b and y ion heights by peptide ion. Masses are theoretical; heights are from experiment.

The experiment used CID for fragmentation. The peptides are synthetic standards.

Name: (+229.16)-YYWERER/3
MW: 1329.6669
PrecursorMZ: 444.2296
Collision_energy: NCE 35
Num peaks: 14
175.119 29 y1+
230.635 23 y3++
295.156 2 y4++
304.162 8 y2+
388.196 4 y5++
393.234 14 b1+
460.263 3 y3+
469.728 9 y6++
514.264 32 b5++
556.297 40 b2+
578.785 100 b6++
589.305 29 y4+
742.376 9 b3+
871.419 8 b4+

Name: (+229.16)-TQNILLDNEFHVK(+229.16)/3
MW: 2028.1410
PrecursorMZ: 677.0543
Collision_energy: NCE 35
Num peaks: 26
306.705 1 y3++
331.218 4 b1+
376.276 93 y1+
444.761 2 y5++
459.276 5 b2+
475.344 100 y2+
559.296 2 y7++
573.319 2 b3+
612.403 79 y3+
615.838 6 y8++
686.403 34 b4+
728.922 4 y10++
759.471 33 y4+
777.909 51 b11++
799.488 43 b5+
827.444 27 b12++
888.514 5 y5+
912.572 25 b6+
1002.557 5 y6+
1027.599 47 b7+
1117.584 7 y7+
1141.641 6 b8+
1230.668 4 y8+
1270.684 21 b9+
1343.752 1 y9+
1417.752 26 b10+

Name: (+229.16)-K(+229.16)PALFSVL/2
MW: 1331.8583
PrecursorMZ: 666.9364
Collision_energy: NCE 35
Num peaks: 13
434.805 15 b4++
465.271 3 y4+
508.339 31 b5++
551.855 100 b6++
578.355 5 y5+
587.428 44 b1+
601.389 63 b7++
649.392 10 y6+
746.445 6 y7+
755.518 2 b3+
868.602 5 b4+
1015.670 4 b5+
1102.703 3 b6+

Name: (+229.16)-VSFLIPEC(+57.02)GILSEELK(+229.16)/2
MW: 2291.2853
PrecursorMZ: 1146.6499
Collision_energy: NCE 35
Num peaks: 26
329.239 2 b1+
376.276 3 y1+
416.271 5 b2+
489.360 2 y2+
563.339 11 b3+
618.402 1 y3+
676.423 36 b4+
789.507 49 b5+
834.477 6 y5+
886.560 1 b6+
947.561 5 y6+
982.534 1 y15++
1015.603 4 b7+
1117.667 4 y8+
1277.697 7 y9+
1345.739 2 b10+
1406.740 3 y10+
1458.823 2 b11+
1503.793 100 y11+
1545.855 1 b12+
1616.877 9 y12+
1674.897 1 b13+
1729.961 3 y13+
1803.940 2 b14+
1917.024 2 b15+
1964.061 3 y15+

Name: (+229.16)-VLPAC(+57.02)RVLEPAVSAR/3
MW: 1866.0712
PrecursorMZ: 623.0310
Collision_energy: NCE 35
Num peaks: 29
246.156 1 y2+
300.677 9 y6++
329.239 25 b1+
333.188 4 y3+
432.257 4 y4+
442.323 41 b2+
463.776 31 b6++
503.294 4 y5+
513.310 8 b7++
539.375 2 b3+
549.325 7 y10++
569.852 15 b8++
600.346 100 y6+
610.413 20 b4+
629.340 2 y11++
634.373 85 b9++
664.859 2 y12++
682.900 4 b10++
713.385 27 y13++
718.418 51 b11++
729.389 19 y7+
767.952 27 b12++
770.443 65 b5+
811.469 22 b13++
842.473 24 y8+
846.987 33 b14++
941.541 25 y9+
1267.739 2 b9+
1364.792 1 b10+

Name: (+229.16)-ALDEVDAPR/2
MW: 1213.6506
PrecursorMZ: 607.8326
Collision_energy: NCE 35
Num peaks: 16
175.119 4 y1+
272.172 4 y2+
301.207 4 b1+
343.209 72 y3+
414.291 3 b2+
458.236 1 y4+
529.318 36 b3+
557.304 9 y5+
658.361 15 b4+
686.347 23 y6+
757.429 6 b5+
801.374 5 y7+
872.456 100 b6+
914.458 5 y8+
943.493 12 b7+
1040.546 1 b8+

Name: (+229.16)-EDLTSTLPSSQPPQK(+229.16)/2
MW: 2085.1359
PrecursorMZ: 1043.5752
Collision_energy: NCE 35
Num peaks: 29
359.213 4 b1+
376.276 8 y1+
474.240 19 b2+
504.334 5 y2+
587.324 7 b3+
601.387 12 y3+
688.371 8 b4+
698.440 100 y4+
699.893 40 y11++
775.404 9 b5+
826.498 4 y5+
864.472 2 y14++
876.451 19 b6+
913.530 5 y6+
989.535 57 b7+
1000.562 8 y7+
1086.588 2 b8+
1097.615 72 y8+
1173.620 2 b9+
1210.699 8 y9+
1260.652 4 b10+
1311.747 6 y10+
1388.711 31 b11+
1398.779 5 y11+
1485.763 2 b12+
1499.827 3 y12+
1612.911 5 y13+
1710.875 3 b14+
1727.938 1 y14+

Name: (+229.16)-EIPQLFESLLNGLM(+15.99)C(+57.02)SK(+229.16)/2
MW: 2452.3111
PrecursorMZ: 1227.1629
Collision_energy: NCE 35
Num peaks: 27
359.213 11 b1+
376.276 7 y1+
472.297 32 b2+
623.338 11 y3+
697.408 11 b4+
770.374 7 y4+
810.492 18 b5+
878.962 4 y13++
883.458 4 y5+
940.479 57 y6+
957.561 100 b6+
991.518 21 y15++
1048.060 7 y16++
1054.522 18 y7+
1086.603 25 b7+
1167.606 14 y8+
1173.635 14 b8+
1280.690 4 y9+
1286.719 11 b9+
1367.722 11 y10+
1399.803 14 b10+
1496.765 7 y11+
1513.846 11 b11+
1570.868 4 b12+
1643.833 7 y12+
1683.952 4 b13+
1982.029 18 y15+

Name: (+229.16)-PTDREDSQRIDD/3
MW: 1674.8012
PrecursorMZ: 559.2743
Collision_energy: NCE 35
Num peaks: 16
249.072 3 y2+
350.203 12 b4++
414.724 9 b5++
424.691 3 y7++
428.271 6 b2+
472.238 100 b6++
518.257 6 y4+
543.298 50 b3+
567.263 25 y9++
579.783 6 b8++
646.315 6 y5+
657.834 6 b9++
714.376 6 b10++
733.348 56 y6+
848.374 9 y7+
977.417 3 y8+

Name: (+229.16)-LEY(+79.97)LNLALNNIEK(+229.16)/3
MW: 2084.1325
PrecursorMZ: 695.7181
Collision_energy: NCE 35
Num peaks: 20
343.254 3 b1+
376.276 40 y1+
423.748 7 y5++
472.297 3 b2+
480.290 10 y6++
505.318 100 y2+
515.808 5 y7++
572.350 7 y8++
618.402 29 y3+
715.327 5 b3+
732.445 12 y4+
807.429 2 y11++
828.411 5 b4+
846.488 22 y5+
942.453 12 b5+
959.572 5 y6+
1030.609 2 y7+
1055.538 9 b6+
1126.575 14 b7+
1239.659 7 b8+

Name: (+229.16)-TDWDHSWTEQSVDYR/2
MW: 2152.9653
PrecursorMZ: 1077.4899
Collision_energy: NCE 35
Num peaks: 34
331.218 2 b1+
338.182 32 y2+
446.245 30 b2+
453.209 3 y3+
552.278 1 y4+
632.324 6 b3+
639.310 3 y5+
694.309 1 b9++
747.351 100 b4+
758.339 3 b10++
767.368 9 y6+
801.855 2 b11++
854.871 1 y13++
884.410 15 b5+
896.411 7 y7+
908.902 6 b13++
912.385 2 y14++
971.442 9 b6+
990.434 5 b14++
997.458 12 y8+
1157.521 4 b7+
1183.538 10 y9+
1258.569 2 b8+
1270.570 16 y10+
1387.612 9 b9+
1407.629 87 y11+
1515.670 5 b10+
1522.656 6 y12+
1602.702 1 b11+
1701.771 3 b12+
1708.735 24 y13+
1816.798 62 b13+
1823.762 3 y14+
1979.861 5 b14+

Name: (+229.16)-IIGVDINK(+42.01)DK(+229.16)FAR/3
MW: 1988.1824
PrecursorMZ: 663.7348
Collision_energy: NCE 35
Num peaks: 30
343.254 15 b1+
375.745 46 y4++
393.224 2 y3+
433.258 4 y5++
456.338 11 b2+
513.360 8 b3+
518.311 4 y6++
562.847 4 b8++
575.333 6 y7++
612.428 9 b4+
620.361 2 b9++
631.875 100 y8++
689.388 5 y9++
727.455 80 b5+
738.922 1 y10++
750.482 11 y4+
767.433 13 y11++
798.990 12 b10++
823.975 60 y12++
840.539 6 b6+
865.509 3 y5+
872.524 12 b11++
908.043 21 b12++
954.582 4 b7+
1035.615 2 y6+
1124.688 1 b8+
1149.658 2 y7+
1239.715 15 b9+
1262.742 1 y8+
1377.769 3 y9+

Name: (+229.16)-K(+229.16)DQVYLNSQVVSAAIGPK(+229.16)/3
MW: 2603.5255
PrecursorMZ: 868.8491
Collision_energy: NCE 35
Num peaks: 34
351.731 4 b2++
376.276 13 y1+
415.760 1 b3++
465.295 1 b4++
473.328 44 y2+
530.350 81 y3+
546.826 3 b5++
603.368 5 b6++
643.434 35 y4+
660.390 4 b7++
702.455 3 b2+
703.906 4 b8++
714.471 26 y5+
767.935 18 b9++
785.508 10 y6+
817.469 89 b10++
830.514 2 b3+
838.483 2 y14++
872.540 8 y7+
910.520 25 b12++
929.582 3 b4+
946.038 19 b13++
971.609 17 y8+
981.557 61 b14++
1038.099 68 b15++
1066.609 100 b16++
1070.677 5 y9+
1092.645 2 b5+
1115.136 1 b17++
1198.736 1 y10+
1205.729 3 b6+
1285.768 2 y11+
1319.772 2 b7+
1633.931 1 b10+